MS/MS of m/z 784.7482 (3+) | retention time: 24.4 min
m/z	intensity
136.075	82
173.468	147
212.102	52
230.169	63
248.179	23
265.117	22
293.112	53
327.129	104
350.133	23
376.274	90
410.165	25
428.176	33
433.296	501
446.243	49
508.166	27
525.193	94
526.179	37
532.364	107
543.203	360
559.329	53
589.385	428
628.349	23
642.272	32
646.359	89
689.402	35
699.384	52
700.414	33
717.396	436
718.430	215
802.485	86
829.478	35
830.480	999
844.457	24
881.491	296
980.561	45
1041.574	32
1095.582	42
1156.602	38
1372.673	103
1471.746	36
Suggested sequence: [TMT6plex]-SEISALPNDTDVYEGVGK[TMT6plex]
Posterior probability: 99%
Alternatives: none in contention
Modifications: a TMT 6/10/11-plex tag on the N-terminus and a TMT 6/10/11-plex tag on K18
Calculated mass: 2351.2262 Da
Error: -1.5 ppm
Share of listed intensity explained: 92%
Bonds covered: 15 of 17
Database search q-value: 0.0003
From protein: Uncharacterized protein (CTHT_0003040, G0RZI1)
Residues: 322-339
Protein's organism: Chaetomium thermophilum
Observed mass: 2351.223 Da
Residues the ladder does not order: S1-E2, P7-N8
Peak annotations: immonium Y at 136.075, int. PN at 212.102, intact tag at 230.169, int. YE-CO at 265.117, int. YE at 293.112, int. PND at 327.129, int. YEG at 350.133, y1 at 376.274, int. PNDT at 428.176, y2 at 433.296, b2 at 446.243, y3 at 532.364, int. PNDTD at 543.203, b3 at 559.329, y4 at 589.385, b4-H2O at 628.349, int. PNDTDV at 642.272, b4 at 646.359, a5 at 689.402, b5-H2O at 699.384, y5-H2O at 700.414, b5 at 717.396, y5 at 718.430, a6 at 802.485, b6 at 830.480, y6 at 881.491, y7 at 980.561, b8 at 1041.574, y8 at 1095.582, b9 at 1156.602, b11 at 1372.673, b12 at 1471.746

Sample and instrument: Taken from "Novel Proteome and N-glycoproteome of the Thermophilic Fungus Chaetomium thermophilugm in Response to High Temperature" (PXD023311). Source species: Thermochaetoides thermophila. Conditions of this sample: strain: CGMCC 3.17990; material: mycelium; medium: CCM medium; time: 3 days growth; temperature: 30, 50 and 55 °C mixed in one TMT set; fraction: 8. Enzymatic digestion was performed using trypsin. The instrument in this experiment was Q Exactive Plus; ions were fragmented by HCD.